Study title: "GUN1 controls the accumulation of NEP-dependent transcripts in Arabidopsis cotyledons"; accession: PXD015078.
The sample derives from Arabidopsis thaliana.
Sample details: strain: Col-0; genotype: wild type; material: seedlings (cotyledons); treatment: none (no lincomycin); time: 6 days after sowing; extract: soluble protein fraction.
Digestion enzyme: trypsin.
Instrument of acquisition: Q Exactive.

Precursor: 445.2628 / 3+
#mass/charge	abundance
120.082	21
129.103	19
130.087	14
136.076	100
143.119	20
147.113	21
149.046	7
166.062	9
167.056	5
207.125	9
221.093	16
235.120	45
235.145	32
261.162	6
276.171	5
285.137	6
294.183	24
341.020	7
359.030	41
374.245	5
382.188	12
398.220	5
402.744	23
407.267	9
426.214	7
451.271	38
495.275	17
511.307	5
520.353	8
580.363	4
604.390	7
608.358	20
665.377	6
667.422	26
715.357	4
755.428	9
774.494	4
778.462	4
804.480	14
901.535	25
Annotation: 147.113 [y(1) +K], 294.183 [y(2) +F], 407.267 [y(3) +L], 520.353 [y(4) +I], 667.422 [y(5) +F], 804.480 [y(6) +H], 402.744 [y(6)++], 901.535 [y(7) +P], 451.271 [y(7)++], 129.103 [y(1)-H2O], 130.087 [y(1)-NH3], 276.171 [y(2)-H2O], 235.145 [a(2)], 207.125 [PH-CO internal], 221.093 [YG internal], 235.120 [PH internal], 261.162 [FI internal], 285.137 [HF internal], 374.245 [FIL internal], 382.188 [PHF internal], 398.220 [HFI internal], 495.275 [LPHF internal], 511.307 [HFIL internal], 608.358 [PHFIL internal], 755.428 [PHFILF internal], 120.082 [imm. F], 136.076 [imm. Y]
Best hit: VYGLPHFILFK (confidence 99%)
Mods: none | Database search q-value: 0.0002 | Neutral mass: 1332.767 Da | Residues whose order the peaks leave open: V1-L4